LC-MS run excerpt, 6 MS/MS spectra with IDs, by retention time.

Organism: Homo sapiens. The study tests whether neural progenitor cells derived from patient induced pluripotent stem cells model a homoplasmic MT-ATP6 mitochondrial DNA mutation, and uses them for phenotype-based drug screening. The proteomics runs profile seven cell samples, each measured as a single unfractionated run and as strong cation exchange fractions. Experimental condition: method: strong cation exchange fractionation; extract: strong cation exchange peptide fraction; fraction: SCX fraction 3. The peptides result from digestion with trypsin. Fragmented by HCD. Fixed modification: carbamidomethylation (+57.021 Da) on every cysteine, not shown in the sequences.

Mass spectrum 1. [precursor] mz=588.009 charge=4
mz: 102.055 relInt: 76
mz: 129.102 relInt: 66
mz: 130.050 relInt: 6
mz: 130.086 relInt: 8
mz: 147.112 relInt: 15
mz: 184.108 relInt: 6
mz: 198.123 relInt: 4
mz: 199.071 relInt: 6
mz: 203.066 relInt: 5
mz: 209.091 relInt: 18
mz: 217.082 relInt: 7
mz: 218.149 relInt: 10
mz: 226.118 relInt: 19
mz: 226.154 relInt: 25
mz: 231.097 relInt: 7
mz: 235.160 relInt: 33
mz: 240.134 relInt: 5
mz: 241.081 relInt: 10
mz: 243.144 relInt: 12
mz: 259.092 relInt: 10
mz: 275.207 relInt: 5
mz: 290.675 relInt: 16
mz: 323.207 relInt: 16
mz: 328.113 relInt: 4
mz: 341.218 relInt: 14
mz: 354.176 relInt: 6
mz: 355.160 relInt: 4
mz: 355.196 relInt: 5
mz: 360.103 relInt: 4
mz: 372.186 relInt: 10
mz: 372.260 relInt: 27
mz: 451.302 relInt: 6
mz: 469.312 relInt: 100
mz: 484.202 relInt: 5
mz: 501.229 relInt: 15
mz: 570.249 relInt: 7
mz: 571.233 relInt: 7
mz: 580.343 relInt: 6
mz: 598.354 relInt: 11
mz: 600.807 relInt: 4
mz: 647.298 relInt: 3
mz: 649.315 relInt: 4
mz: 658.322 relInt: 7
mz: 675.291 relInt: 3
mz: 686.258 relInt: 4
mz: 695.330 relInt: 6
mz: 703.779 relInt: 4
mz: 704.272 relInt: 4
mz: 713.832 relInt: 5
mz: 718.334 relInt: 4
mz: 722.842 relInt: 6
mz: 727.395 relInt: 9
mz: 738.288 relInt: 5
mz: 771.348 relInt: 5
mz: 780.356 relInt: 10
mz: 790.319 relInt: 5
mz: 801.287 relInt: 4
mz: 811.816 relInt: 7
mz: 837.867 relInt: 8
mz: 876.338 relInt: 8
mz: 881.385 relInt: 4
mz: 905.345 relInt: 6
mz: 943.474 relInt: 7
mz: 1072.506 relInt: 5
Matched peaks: E immonium = 102.055; y1-H2O+ = 129.102; y1-NH3+ = 130.086; y1+ = 147.112; internal ES-H2O = 199.071; internal SD = 203.066; internal ES = 217.082; b2-NH3+ = 226.118; internal PK = 226.154; internal EE-CO = 231.097; y4++ = 235.160; internal EE-H2O = 241.081; b2+ = 243.144; internal EE = 259.092; y2+ = 275.207; y5-H2O++ = 290.675; internal PPK = 323.207; b3-H2O+ = 354.176; b3-NH3+ = 355.160; y6-H2O++ = 355.196; internal DDE = 360.103; b3+ = 372.186; y3+ = 372.260; y4-H2O+ = 451.302; y4+ = 469.312; b4-NH3+ = 484.202; b4+ = 501.229; b5-H2O+ = 570.249; b5-NH3+ = 571.233; y5-H2O+ = 580.343; y5+ = 598.354; y10++ = 600.807; a6+ = 647.298; y11-H2O++ = 649.315; y11++ = 658.322; b6+ = 675.291; b12++ = 703.779; y12-H2O++ = 713.832; y12++ = 722.842; y6+ = 727.395; b13-H2O++ = 738.288; y13-H2O++ = 771.348; y13++ = 780.356; b7+ = 790.319; b14++ = 811.816; y14++ = 837.867; b15++ = 876.338; y15++ = 881.385; b8+ = 905.345; y8+ = 943.474; y9+ = 1072.506
Top hit: NKEESSDDEDKESEEEPPKK
Estimated confidence: confident
Modifications: none; Chemical formula: C94H149N25O45; Calculated mass: 2348.0139 Da; From protein: Protein DEK (DEK, P35659)

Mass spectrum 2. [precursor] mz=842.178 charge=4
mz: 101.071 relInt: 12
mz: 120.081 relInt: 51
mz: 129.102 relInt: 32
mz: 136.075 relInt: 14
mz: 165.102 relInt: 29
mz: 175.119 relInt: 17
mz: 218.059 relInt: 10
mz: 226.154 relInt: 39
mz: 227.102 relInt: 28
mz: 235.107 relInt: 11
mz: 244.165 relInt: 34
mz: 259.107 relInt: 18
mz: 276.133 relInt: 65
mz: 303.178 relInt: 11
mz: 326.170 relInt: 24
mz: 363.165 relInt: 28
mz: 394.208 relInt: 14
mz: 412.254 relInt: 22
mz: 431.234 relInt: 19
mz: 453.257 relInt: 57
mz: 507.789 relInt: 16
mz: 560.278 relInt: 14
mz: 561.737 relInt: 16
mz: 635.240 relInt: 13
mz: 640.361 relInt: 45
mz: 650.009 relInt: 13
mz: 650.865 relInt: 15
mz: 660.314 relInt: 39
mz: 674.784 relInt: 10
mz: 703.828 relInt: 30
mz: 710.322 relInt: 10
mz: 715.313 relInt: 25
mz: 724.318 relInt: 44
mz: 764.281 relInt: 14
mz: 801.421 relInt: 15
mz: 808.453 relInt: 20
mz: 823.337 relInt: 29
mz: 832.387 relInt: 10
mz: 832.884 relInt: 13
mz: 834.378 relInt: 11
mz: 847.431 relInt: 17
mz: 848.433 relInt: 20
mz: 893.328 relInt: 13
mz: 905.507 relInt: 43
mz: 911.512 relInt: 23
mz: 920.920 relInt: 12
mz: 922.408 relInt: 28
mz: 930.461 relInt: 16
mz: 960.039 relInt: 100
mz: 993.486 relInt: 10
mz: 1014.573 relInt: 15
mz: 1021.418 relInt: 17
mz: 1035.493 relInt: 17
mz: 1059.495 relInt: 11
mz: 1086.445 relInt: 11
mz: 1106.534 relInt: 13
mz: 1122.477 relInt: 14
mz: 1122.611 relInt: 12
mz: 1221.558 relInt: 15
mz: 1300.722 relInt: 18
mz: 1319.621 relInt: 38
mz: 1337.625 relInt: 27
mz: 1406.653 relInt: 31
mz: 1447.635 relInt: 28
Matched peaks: Q immonium = 101.071; y1-H2O+ = 129.102; y2-H2O+ = 226.154; internal PE = 227.102; y2+ = 244.165; internal PEV = 326.170; internal PPAQ = 394.208; y4+ = 412.254; y9++ = 453.257; b9++ = 561.737; b5+ = 635.240; y20+++ = 640.361; y14++ = 650.865; b11++ = 674.784; b12-H2O++ = 715.313; b12++ = 724.318; b6+ = 764.281; y8+ = 808.453; b7+ = 893.328; y9+ = 905.507; y19++ = 911.512; b16++ = 920.920; y20++ = 960.039; b8+ = 1021.418; b9+ = 1122.477; y23++ = 1122.611; y14+ = 1300.722; b12+ = 1447.635
Top hit: (pyro)-QEQHEEEKTPEVPPAQPKPGVAAPPEVAPAPK
Estimated confidence: probable
Modifications: cyclisation to pyroglutamate on the N-terminus; Chemical formula: C150H233N39O49; Calculated mass: 3364.6939 Da; From protein: Protein PRRC2C (PRRC2C, Q9Y520)

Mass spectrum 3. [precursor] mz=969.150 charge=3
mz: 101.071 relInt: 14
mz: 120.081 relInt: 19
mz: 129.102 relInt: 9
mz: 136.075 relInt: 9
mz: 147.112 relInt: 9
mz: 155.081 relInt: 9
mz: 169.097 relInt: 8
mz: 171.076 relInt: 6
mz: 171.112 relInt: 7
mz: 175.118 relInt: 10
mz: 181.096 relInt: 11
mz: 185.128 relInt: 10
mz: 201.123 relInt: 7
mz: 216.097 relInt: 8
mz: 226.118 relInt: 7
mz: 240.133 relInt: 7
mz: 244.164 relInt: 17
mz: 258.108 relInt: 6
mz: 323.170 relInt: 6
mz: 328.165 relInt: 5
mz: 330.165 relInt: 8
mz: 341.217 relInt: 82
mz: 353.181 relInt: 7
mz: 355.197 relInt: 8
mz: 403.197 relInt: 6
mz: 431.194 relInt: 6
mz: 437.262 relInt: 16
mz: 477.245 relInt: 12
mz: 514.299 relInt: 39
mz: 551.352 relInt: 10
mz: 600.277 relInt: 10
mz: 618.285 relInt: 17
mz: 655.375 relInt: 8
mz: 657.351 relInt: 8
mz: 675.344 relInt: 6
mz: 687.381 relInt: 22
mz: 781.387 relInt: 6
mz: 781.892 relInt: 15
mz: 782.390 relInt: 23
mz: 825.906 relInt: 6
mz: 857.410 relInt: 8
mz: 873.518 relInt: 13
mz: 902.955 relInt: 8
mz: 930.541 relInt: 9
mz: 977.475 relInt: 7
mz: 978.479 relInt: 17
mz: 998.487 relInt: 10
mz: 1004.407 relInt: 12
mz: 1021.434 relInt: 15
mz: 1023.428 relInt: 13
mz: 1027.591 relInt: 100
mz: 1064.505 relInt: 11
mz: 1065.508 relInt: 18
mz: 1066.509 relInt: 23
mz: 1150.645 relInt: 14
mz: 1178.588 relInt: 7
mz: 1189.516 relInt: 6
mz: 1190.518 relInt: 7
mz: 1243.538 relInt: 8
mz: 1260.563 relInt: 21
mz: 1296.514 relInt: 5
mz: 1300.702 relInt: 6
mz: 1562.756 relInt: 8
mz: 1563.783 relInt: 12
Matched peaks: Q immonium = 101.071; F immonium = 120.081; y1-H2O+ = 129.102; Y immonium = 136.075; y1+ = 147.112; b2+ = 155.081; internal PA = 169.097; y3++ = 171.112; internal QS = 216.097; internal PQ = 226.118; internal PAA = 240.133; y2+ = 244.164; internal PPQ = 323.170; y3+ = 341.217; internal YPAA = 403.197; y8++ = 437.262; internal PGPPQ = 477.245; y10++ = 514.299; y5+ = 551.352; internal PTFGSQ = 618.285; y8+ = 873.518; y9+ = 930.541; b10-NH3+ = 1004.407; b10+ = 1021.434; y10+ = 1027.591; b12+ = 1189.516; b12+ isotope = 1190.518; b13-NH3+ = 1243.538; b13+ = 1260.563
Top hit: GPQSNYGGPYPAAPTFGSQPGPPQPLPPK picked at isotope +1
Estimated confidence: probable
Modifications: none; Chemical formula: C134H194N34O39; Calculated mass: 2903.4242 Da; From protein: Protein transport protein Sec24C (SEC24C, P53992)

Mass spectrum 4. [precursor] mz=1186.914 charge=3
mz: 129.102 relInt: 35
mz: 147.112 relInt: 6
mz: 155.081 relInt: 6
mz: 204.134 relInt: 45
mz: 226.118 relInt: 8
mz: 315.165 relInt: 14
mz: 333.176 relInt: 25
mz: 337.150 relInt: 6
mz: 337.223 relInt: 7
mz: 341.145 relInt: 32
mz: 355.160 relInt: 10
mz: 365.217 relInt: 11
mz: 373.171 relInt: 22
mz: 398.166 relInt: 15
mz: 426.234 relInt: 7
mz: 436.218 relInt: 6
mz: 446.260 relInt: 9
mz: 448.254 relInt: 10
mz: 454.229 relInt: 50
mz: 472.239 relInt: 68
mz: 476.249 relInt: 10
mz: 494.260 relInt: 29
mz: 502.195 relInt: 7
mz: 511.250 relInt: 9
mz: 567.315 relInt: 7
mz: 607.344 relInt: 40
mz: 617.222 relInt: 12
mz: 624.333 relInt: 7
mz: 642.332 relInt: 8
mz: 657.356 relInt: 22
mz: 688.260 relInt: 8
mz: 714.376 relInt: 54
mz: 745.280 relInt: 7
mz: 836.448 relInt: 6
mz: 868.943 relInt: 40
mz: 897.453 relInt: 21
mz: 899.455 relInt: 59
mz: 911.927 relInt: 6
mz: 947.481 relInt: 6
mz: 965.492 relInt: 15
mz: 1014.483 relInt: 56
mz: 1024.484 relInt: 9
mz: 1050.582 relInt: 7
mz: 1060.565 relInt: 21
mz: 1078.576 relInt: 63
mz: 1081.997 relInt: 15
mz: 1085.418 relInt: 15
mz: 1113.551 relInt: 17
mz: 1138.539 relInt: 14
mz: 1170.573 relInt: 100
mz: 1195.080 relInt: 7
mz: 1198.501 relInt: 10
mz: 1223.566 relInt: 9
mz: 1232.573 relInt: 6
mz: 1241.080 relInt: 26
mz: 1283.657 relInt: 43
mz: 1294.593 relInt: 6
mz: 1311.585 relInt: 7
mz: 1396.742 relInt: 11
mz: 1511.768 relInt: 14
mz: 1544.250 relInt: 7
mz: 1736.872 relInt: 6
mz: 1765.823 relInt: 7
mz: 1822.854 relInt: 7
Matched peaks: y1-H2O+ = 129.102; y1+ = 147.112; internal PG = 155.081; y2+ = 204.134; internal AGP = 226.118; y3-H2O+ = 315.165; y3+ = 333.176; internal DAGP = 341.145; b3-H2O+ = 355.160; internal PGPL = 365.217; b3+ = 373.171; y4+ = 446.260; b4-H2O+ = 454.229; b4+ = 472.239; internal PGPLE = 494.260; internal PSGME = 502.195; internal PNLEG = 511.250; internal PGADII = 567.315; internal PGPLEI = 607.344; internal PSGMED = 617.222; y13++ = 642.332; y6+ = 657.356; y7+ = 714.376; b8+ = 836.448; y18++ = 868.943; y19++ = 897.453; y9+ = 899.455; b18++ = 911.927; b9-H2O+ = 947.481; b9+ = 965.492; y10+ = 1014.483; b21++ = 1024.484; a10+ = 1050.582; b10-H2O+ = 1060.565; b10+ = 1078.576; b22++ = 1081.997; y11+ = 1113.551; b23++ = 1138.539; y12+ = 1170.573; b24++ = 1195.080; y26-NH3++ = 1232.573; y26++ = 1241.080; y13+ = 1283.657; y14+ = 1396.742; y15+ = 1511.768; y32++ = 1544.250; y18+ = 1736.872; b17+ = 1765.823; b18+ = 1822.854
Top hit: EDKVPGPLEIPSGMEDAGPGADIIGVN(deam)GQGPNLEGK
Estimated confidence: confident
Modifications: deamidation on N27; Chemical formula: C152H244N40O56S; Calculated mass: 3557.7196 Da; From protein: Nestin (NES, P48681)

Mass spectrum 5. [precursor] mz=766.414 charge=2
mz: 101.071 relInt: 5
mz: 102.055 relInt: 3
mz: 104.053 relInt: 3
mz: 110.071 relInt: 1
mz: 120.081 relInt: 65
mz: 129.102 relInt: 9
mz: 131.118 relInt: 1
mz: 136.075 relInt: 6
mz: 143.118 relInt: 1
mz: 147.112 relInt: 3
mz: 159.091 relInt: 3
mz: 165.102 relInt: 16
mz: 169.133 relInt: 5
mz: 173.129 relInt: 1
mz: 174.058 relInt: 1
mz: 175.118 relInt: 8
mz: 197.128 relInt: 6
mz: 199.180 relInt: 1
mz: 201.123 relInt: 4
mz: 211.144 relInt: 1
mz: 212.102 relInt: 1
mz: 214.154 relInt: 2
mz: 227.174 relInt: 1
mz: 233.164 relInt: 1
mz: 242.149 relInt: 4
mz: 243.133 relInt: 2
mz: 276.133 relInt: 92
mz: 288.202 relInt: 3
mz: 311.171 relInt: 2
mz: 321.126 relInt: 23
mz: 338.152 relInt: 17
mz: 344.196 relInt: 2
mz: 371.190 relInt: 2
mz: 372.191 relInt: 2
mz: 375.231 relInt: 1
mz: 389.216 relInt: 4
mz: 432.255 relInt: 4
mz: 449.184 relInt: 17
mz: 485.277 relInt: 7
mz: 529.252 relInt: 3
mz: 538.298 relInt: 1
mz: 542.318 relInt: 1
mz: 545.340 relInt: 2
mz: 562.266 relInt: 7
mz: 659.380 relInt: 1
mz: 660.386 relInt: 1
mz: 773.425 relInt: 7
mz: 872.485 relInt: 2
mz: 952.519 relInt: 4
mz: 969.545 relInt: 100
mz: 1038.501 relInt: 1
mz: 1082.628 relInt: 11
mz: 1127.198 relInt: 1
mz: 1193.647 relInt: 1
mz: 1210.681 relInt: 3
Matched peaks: Q immonium = 101.071; M immonium = 104.053; F immonium = 120.081; internal PV-CO = 169.133; internal SL-CO = 173.129; y1+ = 175.118; internal PV = 197.128; internal SL = 201.123; internal LP = 211.144; internal QL-CO = 214.154; internal QL = 242.149; internal FQ = 276.133; y2+ = 288.202; internal PVN = 311.171; y3+ = 375.231; internal FQL = 389.216; y4+ = 432.255; y9++ = 485.277; internal PVNNL = 538.298; y5+ = 545.340; y6+ = 659.380; y7+ = 773.425; y8+ = 872.485; y9-NH3+ = 952.519; y9+ = 969.545; y10+ = 1082.628; y11-NH3+ = 1193.647; y11+ = 1210.681
Top hit: (carb)-MFQLPVNNLGSLR
Estimated confidence: probable
Modifications: carbamylation on the N-terminus; Chemical formula: C67H110N20O19S; Calculated mass: 1530.7977 Da; From protein: Activity-dependent neuroprotector homeobox protein (ADNP, Q9H2P0)

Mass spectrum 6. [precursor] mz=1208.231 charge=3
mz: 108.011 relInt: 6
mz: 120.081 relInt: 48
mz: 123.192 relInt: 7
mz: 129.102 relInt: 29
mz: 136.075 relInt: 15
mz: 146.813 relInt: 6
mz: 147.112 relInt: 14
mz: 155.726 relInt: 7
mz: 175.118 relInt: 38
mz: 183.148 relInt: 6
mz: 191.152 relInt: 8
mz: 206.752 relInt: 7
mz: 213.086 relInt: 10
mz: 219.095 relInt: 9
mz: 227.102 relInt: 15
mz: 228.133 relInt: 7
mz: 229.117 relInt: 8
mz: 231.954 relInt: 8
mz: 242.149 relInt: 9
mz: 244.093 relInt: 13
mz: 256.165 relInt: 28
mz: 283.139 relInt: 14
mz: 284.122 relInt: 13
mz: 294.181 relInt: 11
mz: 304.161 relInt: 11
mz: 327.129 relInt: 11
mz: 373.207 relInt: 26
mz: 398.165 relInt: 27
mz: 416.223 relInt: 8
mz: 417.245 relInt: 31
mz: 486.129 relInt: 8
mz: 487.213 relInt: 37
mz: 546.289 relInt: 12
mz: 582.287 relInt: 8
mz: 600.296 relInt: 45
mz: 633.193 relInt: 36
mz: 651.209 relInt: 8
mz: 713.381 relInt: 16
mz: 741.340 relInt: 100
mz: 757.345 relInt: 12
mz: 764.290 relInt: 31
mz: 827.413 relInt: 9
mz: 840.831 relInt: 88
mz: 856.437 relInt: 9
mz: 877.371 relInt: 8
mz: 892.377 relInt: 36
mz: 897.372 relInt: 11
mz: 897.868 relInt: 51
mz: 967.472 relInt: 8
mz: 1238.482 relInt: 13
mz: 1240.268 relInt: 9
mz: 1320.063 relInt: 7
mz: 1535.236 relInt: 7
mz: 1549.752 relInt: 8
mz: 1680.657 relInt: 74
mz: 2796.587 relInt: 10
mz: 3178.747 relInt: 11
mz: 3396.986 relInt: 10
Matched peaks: F immonium = 120.081; y1+ = 175.118; internal LN = 228.133; internal DL = 229.117; internal AGL = 242.149; b2+ = 244.093; internal AAL = 256.165; internal PAN = 283.139; y2+ = 304.161; b3-H2O+ = 327.129; b4-H2O+ = 398.165; y3+ = 417.245; b5+ = 487.213; y4+ = 546.289; b6-H2O+ = 582.287; b6+ = 600.296; b7+ = 713.381; b8+ = 827.413; y15++ = 840.831; y7+ = 892.377; y16++ = 897.372; y16++ isotope = 897.868; b10-H2O+ = 967.472; y11+ = 1238.482; y15+ = 1680.657
Top hit: DQTAALLNSAGLGAADLFVLPANCGSSDGCEELER picked at isotope +1
Estimated confidence: probable
Modifications: only the fixed ones; Chemical formula: C150H241N43O57S2; Calculated mass: 3620.6723 Da; From protein: Immunity-related GTPase family Q protein (IRGQ, Q8WZA9)